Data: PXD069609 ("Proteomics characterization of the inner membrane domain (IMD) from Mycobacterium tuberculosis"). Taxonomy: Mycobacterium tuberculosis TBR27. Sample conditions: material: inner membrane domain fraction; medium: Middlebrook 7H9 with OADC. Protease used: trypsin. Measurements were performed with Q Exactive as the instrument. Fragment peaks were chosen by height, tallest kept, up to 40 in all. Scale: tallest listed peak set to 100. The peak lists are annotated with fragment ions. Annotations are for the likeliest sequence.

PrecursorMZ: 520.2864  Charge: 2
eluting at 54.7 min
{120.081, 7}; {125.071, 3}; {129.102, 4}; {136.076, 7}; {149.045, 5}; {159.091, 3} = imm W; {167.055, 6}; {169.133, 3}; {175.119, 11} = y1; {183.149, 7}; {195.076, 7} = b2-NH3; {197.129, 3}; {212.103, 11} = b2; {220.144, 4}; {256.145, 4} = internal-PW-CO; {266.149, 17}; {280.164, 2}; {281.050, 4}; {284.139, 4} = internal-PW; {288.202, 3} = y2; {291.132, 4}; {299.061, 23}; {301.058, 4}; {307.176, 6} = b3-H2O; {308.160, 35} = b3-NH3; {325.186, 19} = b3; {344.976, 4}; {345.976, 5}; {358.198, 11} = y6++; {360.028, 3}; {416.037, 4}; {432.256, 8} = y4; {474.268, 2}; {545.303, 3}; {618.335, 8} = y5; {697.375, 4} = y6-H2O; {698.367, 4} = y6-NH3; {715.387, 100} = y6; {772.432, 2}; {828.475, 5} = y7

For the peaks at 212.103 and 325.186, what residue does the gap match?
With a residue mass of 113.084, leucine or isoleucine (L/I) matches the gap of 113.083.

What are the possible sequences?
1. NPIPWSGLR, 0.99

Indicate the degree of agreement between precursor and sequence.
The m/z calculates to 520.2878, so the error is -2.7 ppm.

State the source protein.
Uncharacterized protein Rv0501 (Rv0501, P9WKT3), residues 368 to 376.